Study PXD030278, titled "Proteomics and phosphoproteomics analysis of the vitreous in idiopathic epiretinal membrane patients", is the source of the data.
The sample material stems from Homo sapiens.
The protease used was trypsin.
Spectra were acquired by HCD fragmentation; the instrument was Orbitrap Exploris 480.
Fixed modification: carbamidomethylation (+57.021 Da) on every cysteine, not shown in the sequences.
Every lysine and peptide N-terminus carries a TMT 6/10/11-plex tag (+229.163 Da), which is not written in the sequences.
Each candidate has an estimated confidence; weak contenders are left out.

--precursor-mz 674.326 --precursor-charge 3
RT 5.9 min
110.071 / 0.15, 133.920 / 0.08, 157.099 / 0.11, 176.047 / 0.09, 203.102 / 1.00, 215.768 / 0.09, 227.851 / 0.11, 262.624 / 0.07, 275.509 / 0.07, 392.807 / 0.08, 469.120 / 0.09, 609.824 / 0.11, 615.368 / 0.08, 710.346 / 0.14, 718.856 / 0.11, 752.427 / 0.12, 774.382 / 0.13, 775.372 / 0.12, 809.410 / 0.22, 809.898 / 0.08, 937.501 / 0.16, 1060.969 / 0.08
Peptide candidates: {"QSLGHGQHGSGSGQSPSPS": "probable"}
Calculated monoisotopic mass: 2019.9561 Da | Cleavages seen: 7 of 18 | Protein match: Hornerin (HRNR, Q86YZ3) | Organism: Homo sapiens | Specificity: one end was not made by the enzyme | Residues whose order the peaks leave open: Q1-G4, G6-Q7, H8-S10, G11-G13, S15-S17, P18-S19
Ion assignments: 203.102 y2; 937.501 b7; 110.071 imm(H); 710.346 b13^2+; 774.382 b14^2+; 752.427 b5; 609.824 b10^2+; 615.368 b4